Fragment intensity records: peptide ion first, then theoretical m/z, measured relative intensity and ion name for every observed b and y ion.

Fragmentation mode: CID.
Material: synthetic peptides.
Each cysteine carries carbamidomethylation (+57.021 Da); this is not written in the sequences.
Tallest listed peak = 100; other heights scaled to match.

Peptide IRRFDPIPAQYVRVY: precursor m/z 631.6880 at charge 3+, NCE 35
(213.65 2) [b3^2+]
(287.18 1) [b4^2+]
(344.70 100) [b5^2+]
(449.77 3) [b7^2+]
(498.29 4) [b8^2+]
(597.84 1) [b10^2+]
(688.39 2) [b5]
(699.38 1) [y5]
(827.44 2) [y6]
(856.49 2) [b14^2+]
(898.48 1) [y7]
(995.53 7) [y8]
(1205.67 32) [y10]

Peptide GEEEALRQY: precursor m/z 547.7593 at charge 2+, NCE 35
(182.08 18) [y1]
(187.07 12) [b2]
(310.14 36) [y2]
(316.11 9) [b3]
(393.19 4) [b7^2+]
(445.16 14) [b4]
(454.73 21) [y7^2+]
(457.22 48) [b8^2+]
(466.24 100) [y3]
(516.19 29) [b5]
(519.25 2) [y8^2+]
(579.32 50) [y4]
(629.28 51) [b6]
(650.36 36) [y5]
(779.40 21) [y6]
(785.38 90) [b7]
(908.45 14) [y7]
(913.44 54) [b8]

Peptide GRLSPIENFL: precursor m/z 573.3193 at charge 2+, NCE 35
(279.17 4) [y2]
(393.21 2) [y3]
(414.25 9) [b4]
(434.24 5) [b8^2+]
(507.77 100) [b9^2+]
(522.26 3) [y4]
(544.81 7) [y9^2+]
(624.38 7) [b6]
(732.39 5) [y6]
(753.43 7) [b7]
(867.47 9) [b8]
(1014.54 3) [b9]

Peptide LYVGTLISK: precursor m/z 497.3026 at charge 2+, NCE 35
(147.11 2) [y1]
(234.14 2) [y2]
(277.15 50) [b2]
(347.23 6) [y3]
(359.23 3) [y7^2+]
(376.22 11) [b3]
(433.24 9) [b4]
(440.76 4) [y8^2+]
(460.31 6) [y4]
(534.29 2) [b5]
(561.36 5) [y5]
(618.38 34) [y6]
(647.38 1) [b6]
(717.45 100) [y7]
(760.46 2) [b7]
(847.49 3) [b8]
(880.51 4) [y8]

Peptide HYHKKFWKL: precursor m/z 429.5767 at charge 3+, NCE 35
(132.10 7) [y1]
(219.60 1) [b3^2+]
(260.20 12) [y2]
(283.65 42) [b4^2+]
(301.13 44) [b2]
(347.69 30) [b5^2+]
(361.22 19) [y5^2+]
(421.23 100) [b6^2+]
(438.19 5) [b3]
(446.28 5) [y3]
(493.80 17) [y7^2+]
(514.27 14) [b7^2+]
(566.28 11) [b4]
(575.33 33) [y8^2+]
(578.31 82) [b8^2+]
(593.34 21) [y4]
(694.38 1) [b5]
(721.44 12) [y5]
(849.53 1) [y6]

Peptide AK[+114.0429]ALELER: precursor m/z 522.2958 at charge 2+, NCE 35
(175.12 4) [y1]
(304.16 7) [y2]
(314.18 19) [b2]
(385.22 14) [b3]
(417.25 16) [y3]
(486.78 17) [y7^2+]
(498.30 9) [b4]
(546.29 18) [y4]
(627.35 6) [b5]
(659.37 35) [y5]
(730.41 100) [y6]
(740.43 5) [b6]
(869.47 4) [b7]

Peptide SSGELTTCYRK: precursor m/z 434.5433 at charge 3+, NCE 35
(147.11 6) [y1]
(175.07 11) [b2]
(361.14 1) [b4]
(364.18 2) [y5^2+]
(414.71 5) [y6^2+]
(471.25 12) [y7^2+]
(535.77 9) [y8^2+]
(564.28 100) [y9^2+]
(607.80 14) [y10^2+]

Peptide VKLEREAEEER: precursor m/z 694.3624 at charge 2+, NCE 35
(228.17 2) [b2]
(304.16 63) [y2]
(341.25 2) [b3]
(381.67 2) [y6^2+]
(433.20 26) [y3]
(459.72 27) [y7^2+]
(470.30 2) [b4]
(524.24 3) [y8^2+]
(542.79 2) [b9^2+]
(562.25 3) [y4]
(580.78 12) [y9^2+]
(607.31 6) [b10^2+]
(626.40 11) [b5]
(633.28 20) [y5]
(644.83 14) [y10^2+]
(755.44 13) [b6]
(762.33 17) [y6]
(826.48 6) [b7]
(918.43 6) [y7]
(955.52 46) [b8]
(1047.47 1) [y8]
(1084.56 100) [b9]
(1160.55 1) [y9]
(1213.61 44) [b10]

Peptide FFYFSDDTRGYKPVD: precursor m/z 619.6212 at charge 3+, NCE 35
(295.14 8) [b2]
(458.26 3) [y4]
(468.25 9) [y8^2+]
(583.28 2) [y10^2+]
(590.26 1) [b9^2+]
(605.28 3) [b4]
(626.79 3) [y11^2+]
(700.33 14) [y12^2+]
(781.86 100) [y13^2+]
(855.39 5) [y14^2+]
(922.36 2) [b7]
(935.49 1) [y8]

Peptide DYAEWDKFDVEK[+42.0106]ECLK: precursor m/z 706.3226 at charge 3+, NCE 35
(260.20 2) [y2]
(279.10 17) [b2]
(350.13 8) [b3]
(360.19 4) [y5^2+]
(420.23 10) [y3]
(424.71 7) [y6^2+]
(474.25 12) [y7^2+]
(479.18 12) [b4]
(528.23 1) [b8^2+]
(531.76 4) [y8^2+]
(549.27 30) [y4]
(585.74 16) [b9^2+]
(605.29 5) [y9^2+]
(635.27 26) [b10^2+]
(665.26 10) [b5]
(669.34 5) [y10^2+]
(699.80 3) [b11^2+]
(719.38 34) [y5]
(726.86 20) [y11^2+]
(780.28 4) [b6]
(784.85 31) [b12^2+]
(819.90 60) [y12^2+]
(848.42 37) [y6]
(849.37 28) [b13^2+]
(884.42 44) [y13^2+]
(908.38 4) [b7]
(919.94 100) [y14^2+]
(929.39 14) [b14^2+]
(947.49 10) [y7]
(985.93 66) [b15^2+]
(1001.47 1) [y15^2+]
(1055.45 5) [b8]
(1062.51 2) [y8]
(1170.47 15) [b9]
(1269.54 9) [b10]
(1398.58 3) [b11]

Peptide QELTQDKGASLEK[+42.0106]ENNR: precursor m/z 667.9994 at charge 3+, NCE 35
(258.11 11) [b2]
(289.16 13) [y2]
(351.68 12) [y5^2+]
(371.19 7) [b3]
(403.20 30) [y3]
(416.20 8) [y6^2+]
(422.21 4) [b7^2+]
(450.72 5) [b8^2+]
(472.24 13) [b4]
(486.24 5) [b9^2+]
(516.26 20) [y8^2+]
(529.76 8) [b10^2+]
(532.25 55) [y4]
(551.78 7) [y9^2+]
(580.29 17) [y10^2+]
(586.30 9) [b11^2+]
(600.30 9) [b5]
(644.34 49) [y11^2+]
(650.82 60) [b12^2+]
(701.85 31) [y12^2+]
(702.35 100) [y5]
(715.33 9) [b6]
(735.88 3) [b13^2+]
(765.88 42) [y13^2+]
(800.40 9) [b14^2+]
(816.40 55) [y14^2+]
(831.40 42) [y6]
(843.42 5) [b7]
(857.42 11) [b15^2+]
(872.94 65) [y15^2+]
(914.44 6) [b16^2+]
(937.47 4) [y16^2+]
(944.48 9) [y7]
(971.48 2) [b9]
(1031.51 15) [y8]
(1058.51 4) [b10]
(1102.55 3) [y9]
(1159.57 6) [y10]
(1171.60 3) [b11]
(1300.64 8) [b12]

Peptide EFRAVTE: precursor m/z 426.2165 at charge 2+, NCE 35
(148.06 52) [y1]
(249.11 100) [y2]
(277.12 2) [b2]
(288.16 2) [y5^2+]
(302.17 11) [b5^2+]
(348.18 30) [y3]
(352.69 49) [b6^2+]
(361.70 8) [y6^2+]
(419.21 2) [y4]
(433.22 2) [b3]
(504.26 2) [b4]
(575.31 7) [y5]
(603.32 27) [b5]
(704.37 22) [b6]